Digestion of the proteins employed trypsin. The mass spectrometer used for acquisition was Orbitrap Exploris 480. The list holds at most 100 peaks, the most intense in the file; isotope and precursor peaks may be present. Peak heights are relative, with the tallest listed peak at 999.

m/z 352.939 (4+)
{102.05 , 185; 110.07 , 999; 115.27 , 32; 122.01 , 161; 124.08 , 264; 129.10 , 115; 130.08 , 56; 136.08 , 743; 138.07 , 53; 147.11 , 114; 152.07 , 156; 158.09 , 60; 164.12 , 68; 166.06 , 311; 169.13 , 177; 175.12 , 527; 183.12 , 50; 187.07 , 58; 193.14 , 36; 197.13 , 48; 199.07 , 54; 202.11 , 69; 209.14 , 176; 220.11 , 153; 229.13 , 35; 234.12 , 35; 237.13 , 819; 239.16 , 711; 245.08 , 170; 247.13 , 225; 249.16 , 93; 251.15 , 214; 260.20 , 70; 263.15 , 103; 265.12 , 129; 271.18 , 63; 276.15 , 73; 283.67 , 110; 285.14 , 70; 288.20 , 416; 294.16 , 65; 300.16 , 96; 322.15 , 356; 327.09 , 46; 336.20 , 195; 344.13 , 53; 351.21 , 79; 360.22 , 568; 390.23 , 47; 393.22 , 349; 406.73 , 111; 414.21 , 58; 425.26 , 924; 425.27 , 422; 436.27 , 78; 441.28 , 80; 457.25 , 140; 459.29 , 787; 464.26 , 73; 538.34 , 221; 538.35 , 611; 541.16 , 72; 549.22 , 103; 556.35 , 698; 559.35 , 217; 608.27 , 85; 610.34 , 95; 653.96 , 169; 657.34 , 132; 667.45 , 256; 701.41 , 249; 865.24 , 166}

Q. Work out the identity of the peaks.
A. y1 (175.12) | y2 (288.20) | y3 (425.26) | y4 (538.35) | y5 (701.41) | y5 2+ (351.21) | b2 (237.13) | b3 (336.20) | b4 (393.22) | b5 (464.26) | y1-NH3 (158.09) | y2-NH3 (271.18) | y6-H2O 2+ (406.73) | a2 (209.14) | a5 (436.27) | internal AD (187.07) | internal LH (251.15) | internal HVG (294.16) | internal YLH (414.21) | immonium E (102.05) | immonium H (110.07) | immonium Y (136.08)

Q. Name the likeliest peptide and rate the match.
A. VHVGADEYLHLR (prob. 99%)

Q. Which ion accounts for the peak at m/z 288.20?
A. m/z 288.20 represents y2, namely the last 2 residues (LR), charge 1+.

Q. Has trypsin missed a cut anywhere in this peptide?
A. Zero missed sites.

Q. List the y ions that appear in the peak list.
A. y1, y2, y3, y4 and y5.